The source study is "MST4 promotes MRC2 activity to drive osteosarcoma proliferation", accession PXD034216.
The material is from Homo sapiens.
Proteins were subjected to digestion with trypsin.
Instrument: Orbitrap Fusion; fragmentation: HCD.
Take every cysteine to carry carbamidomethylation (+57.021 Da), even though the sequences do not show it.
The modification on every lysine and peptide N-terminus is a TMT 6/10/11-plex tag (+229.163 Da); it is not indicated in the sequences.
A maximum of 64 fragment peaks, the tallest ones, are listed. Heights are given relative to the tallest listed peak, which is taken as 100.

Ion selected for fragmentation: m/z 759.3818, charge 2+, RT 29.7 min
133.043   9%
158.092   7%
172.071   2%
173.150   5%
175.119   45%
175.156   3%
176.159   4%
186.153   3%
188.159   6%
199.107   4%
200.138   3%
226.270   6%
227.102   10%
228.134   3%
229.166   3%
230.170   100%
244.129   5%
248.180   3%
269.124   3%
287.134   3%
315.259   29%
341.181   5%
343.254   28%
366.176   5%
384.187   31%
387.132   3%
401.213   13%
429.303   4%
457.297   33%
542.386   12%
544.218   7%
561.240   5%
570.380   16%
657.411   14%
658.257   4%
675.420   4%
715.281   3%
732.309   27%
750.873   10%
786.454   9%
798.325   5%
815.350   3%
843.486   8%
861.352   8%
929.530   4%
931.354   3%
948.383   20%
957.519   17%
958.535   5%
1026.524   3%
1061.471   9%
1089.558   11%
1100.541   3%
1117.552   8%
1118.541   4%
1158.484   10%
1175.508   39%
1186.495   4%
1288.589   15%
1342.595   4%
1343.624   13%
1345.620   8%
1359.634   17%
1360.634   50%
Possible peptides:
* INISEGNCPER	0.99
Mods: only the fixed ones; Chemical formula: C59[13C]4H105N18[15N]O22S; Error: -1.1 ppm; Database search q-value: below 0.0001; Observed mass: 1516.749 Da; Order taken from the database: G6-N7, P9-E10
Peak identities:
* 175.119 = y1
* 401.213 = y3
* 561.240 = y4
* 732.309 = y6
* 861.352 = y7
* 948.383 = y8
* 1061.471 = y9
* 1175.508 = y10
* 343.254 = b1
* 457.297 = b2
* 570.380 = b3
* 657.411 = b4
* 786.454 = b5
* 957.519 = b7
* 1117.552 = b8
* 158.092 = y1-NH3
* 287.134 = y2-NH3
* 384.187 = y3-NH3
* 544.218 = y4-NH3
* 658.257 = y5-NH3
* 715.281 = y6-NH3
* 931.354 = y8-NH3
* 1158.484 = y10-NH3
* 315.259 = a1
* 429.303 = a2
* 542.386 = a3
* 929.530 = a7
* 1089.558 = a8
* 750.873 = precursor-NH3(2+)
* 172.071 = internal-GN
* 199.107 = internal-PE-CO
* 200.138 = internal-NI-CO
* 227.102 = internal-PE
* 228.134 = internal-NI
* 387.132 = internal-CPE
* 133.043 = immonium C(cam)
* 230.170 = cleaved tag